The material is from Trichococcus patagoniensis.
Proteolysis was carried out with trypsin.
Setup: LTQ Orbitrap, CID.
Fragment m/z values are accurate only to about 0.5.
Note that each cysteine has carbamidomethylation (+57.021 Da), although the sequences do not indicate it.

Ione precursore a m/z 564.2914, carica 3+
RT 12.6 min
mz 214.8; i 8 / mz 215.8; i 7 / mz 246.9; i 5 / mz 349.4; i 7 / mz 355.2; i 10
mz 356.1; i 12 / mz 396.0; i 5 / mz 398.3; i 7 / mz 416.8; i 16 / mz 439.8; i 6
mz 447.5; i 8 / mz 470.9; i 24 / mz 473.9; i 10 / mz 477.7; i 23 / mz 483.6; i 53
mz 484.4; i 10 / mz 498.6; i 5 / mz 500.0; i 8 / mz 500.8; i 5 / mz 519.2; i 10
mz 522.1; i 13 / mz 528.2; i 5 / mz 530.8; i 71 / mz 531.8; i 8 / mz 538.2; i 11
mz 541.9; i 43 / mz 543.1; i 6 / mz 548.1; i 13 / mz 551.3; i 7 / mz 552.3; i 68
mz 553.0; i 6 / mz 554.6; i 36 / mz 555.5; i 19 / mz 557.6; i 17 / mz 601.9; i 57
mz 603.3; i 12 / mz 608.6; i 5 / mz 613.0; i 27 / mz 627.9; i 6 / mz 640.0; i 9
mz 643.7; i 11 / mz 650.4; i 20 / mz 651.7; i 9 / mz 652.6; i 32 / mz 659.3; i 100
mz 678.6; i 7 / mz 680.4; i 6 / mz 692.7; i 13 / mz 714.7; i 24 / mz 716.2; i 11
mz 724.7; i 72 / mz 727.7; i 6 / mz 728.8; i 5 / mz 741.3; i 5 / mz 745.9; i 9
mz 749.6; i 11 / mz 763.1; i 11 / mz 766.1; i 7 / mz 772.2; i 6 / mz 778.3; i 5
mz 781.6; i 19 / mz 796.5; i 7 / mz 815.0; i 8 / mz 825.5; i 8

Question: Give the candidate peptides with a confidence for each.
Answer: EIMDAANNSGASVKKR, probability 0.99

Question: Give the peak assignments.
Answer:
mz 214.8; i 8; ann unknown / mz 215.8; i 7; ann unknown / mz 246.9; i 5; ann unknown / mz 349.4; i 7; ann unknown / mz 355.2; i 10; ann unknown
mz 356.1; i 12; ann unknown / mz 396.0; i 5; ann unknown / mz 398.3; i 7; ann unknown / mz 416.8; i 16; ann y8^2 / mz 439.8; i 6; ann unknown
mz 447.5; i 8; ann unknown / mz 470.9; i 24; ann unknown / mz 473.9; i 10; ann y9^2 or b9^2 / mz 477.7; i 23; ann unknown / mz 483.6; i 53; ann y14^3
mz 484.4; i 10; ann unknown / mz 498.6; i 5; ann unknown / mz 500.0; i 8; ann unknown / mz 500.8; i 5; ann unknown / mz 519.2; i 10; ann unknown
mz 522.1; i 13; ann unknown / mz 528.2; i 5; ann unknown / mz 530.8; i 71; ann y10^2 / mz 531.8; i 8; ann unknown / mz 538.2; i 11; ann b11^2
mz 541.9; i 43; ann unknown / mz 543.1; i 6; ann unknown / mz 548.1; i 13; ann unknown / mz 551.3; i 7; ann unknown / mz 552.3; i 68; ann unknown
mz 553.0; i 6; ann unknown / mz 554.6; i 36; ann unknown / mz 555.5; i 19; ann unknown / mz 557.6; i 17; ann unknown / mz 601.9; i 57; ann y12^2
mz 603.3; i 12; ann a6 / mz 608.6; i 5; ann unknown / mz 613.0; i 27; ann unknown / mz 627.9; i 6; ann unknown / mz 640.0; i 9; ann unknown
mz 643.7; i 11; ann unknown / mz 650.4; i 20; ann unknown / mz 651.7; i 9; ann unknown / mz 652.6; i 32; ann unknown / mz 659.3; i 100; ann y13^2
mz 678.6; i 7; ann unknown / mz 680.4; i 6; ann unknown / mz 692.7; i 13; ann unknown / mz 714.7; i 24; ann unknown / mz 716.2; i 11; ann unknown
mz 724.7; i 72; ann y14^2 / mz 727.7; i 6; ann unknown / mz 728.8; i 5; ann unknown / mz 741.3; i 5; ann unknown / mz 745.9; i 9; ann unknown
mz 749.6; i 11; ann unknown / mz 763.1; i 11; ann unknown / mz 766.1; i 7; ann unknown / mz 772.2; i 6; ann unknown / mz 778.3; i 5; ann unknown
mz 781.6; i 19; ann y15^2 / mz 796.5; i 7; ann unknown / mz 815.0; i 8; ann unknown / mz 825.5; i 8; ann unknown

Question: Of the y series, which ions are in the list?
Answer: y8, y10, y12, y13, y14 and y15.

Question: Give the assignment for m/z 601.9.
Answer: The peak at m/z 601.9 is the ion y12^2, which here means the last 12 residues (AANNSGASVKKR), charge 2+.

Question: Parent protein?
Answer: Small ribosomal subunit protein uS7 (rpsG, A0A2T5IPA7), residues 123 to 138.

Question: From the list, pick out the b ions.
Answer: b11.